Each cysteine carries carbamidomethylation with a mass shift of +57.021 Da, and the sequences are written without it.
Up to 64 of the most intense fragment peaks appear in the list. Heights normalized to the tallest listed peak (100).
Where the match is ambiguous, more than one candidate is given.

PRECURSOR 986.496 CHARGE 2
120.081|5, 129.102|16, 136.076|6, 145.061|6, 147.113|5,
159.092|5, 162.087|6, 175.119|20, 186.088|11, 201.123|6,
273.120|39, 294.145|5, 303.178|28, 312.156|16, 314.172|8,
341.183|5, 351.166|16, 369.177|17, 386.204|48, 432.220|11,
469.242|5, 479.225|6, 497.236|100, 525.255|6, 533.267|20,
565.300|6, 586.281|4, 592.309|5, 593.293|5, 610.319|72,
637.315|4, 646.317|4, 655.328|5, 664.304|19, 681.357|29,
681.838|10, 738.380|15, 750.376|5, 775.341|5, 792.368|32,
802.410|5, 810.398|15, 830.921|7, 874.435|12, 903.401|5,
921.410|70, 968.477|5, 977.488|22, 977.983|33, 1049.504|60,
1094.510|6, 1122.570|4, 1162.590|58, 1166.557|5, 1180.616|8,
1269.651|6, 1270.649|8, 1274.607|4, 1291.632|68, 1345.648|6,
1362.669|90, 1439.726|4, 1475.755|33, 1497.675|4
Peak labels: 175.119 is y1; 303.178 is y2; 432.220 is y3; 533.267 is y4; 664.304 is y5; 792.368 is y6; 921.410 is y7; 1049.504 is y8; 525.255 is y8^2; 1162.590 is y9; 1291.632 is y10; 646.317 is y10^2; 1362.669 is y11; 681.838 is y11^2; 1475.755 is y12; 738.380 is y12^2; 802.410 is y13^2; 830.921 is y14^2; 874.435 is y15^2; 312.156 is b3; 369.177 is b4; 497.236 is b5; 610.319 is b6; 681.357 is b7; 810.398 is b8; 1180.616 is b11; 1439.726 is b13; 775.341 is y6-NH3; 903.401 is y7-H2O; 1274.607 is y10-NH3; 637.315 is y10-H2O^2; 1345.648 is y11-NH3; 294.145 is b3-H2O; 351.166 is b4-H2O; 479.225 is b5-H2O; 592.309 is b6-H2O; 593.293 is b6-NH3; 341.183 is a4; 469.242 is a5; 977.488 is precursor-H2O^2; 977.983 is precursor-NH3^2; 145.061 is internal-SG; 186.088 is internal-GQ; 201.123 is internal-LS; 273.120 is internal-SGQ; 314.172 is internal-LAE; 386.204 is internal-KEQ
Possible identities:
- [-17.0265]-QLSGQLAELKEQMTEQR (prob. 99%)
PTMs: cyclisation to pyroglutamate on the N-terminus
Formula: C82H138N24O30S
Taxon: Homo sapiens
Neutral mass: 1970.977 Da

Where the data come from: The analysed material came from Homo sapiens. Recorded for this sample: clinical group: histologically normal; time: fetal; material: liver; extract: basic reversed-phase peptide fractionation; method: basic reversed-phase fractionation, LTQ Orbitrap Elite; fraction: 12. The proteins underwent trypsin digestion. The spectra were recorded with HCD fragmentation.